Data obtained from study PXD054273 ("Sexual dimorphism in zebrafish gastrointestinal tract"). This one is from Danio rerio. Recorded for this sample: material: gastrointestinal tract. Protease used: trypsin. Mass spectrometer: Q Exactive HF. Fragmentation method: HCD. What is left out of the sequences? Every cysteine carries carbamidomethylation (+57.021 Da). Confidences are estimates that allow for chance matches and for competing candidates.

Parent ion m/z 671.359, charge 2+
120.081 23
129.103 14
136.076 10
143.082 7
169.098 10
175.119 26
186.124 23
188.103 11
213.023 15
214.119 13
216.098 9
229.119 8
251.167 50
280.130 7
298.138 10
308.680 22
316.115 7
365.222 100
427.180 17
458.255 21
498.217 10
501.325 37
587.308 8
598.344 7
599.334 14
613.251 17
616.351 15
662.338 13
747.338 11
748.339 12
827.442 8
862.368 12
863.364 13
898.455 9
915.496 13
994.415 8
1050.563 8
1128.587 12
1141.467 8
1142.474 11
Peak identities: [(915.496, "y8"), (458.255, "y8^2+"), (1128.587, "y10 +NV"), (214.119, "b2 +NV"), (129.103, "y1-18"), (898.455, "y8-17"), (186.124, "a2")]
Proposed peptide: NVNVNLQIDNAK [tentative]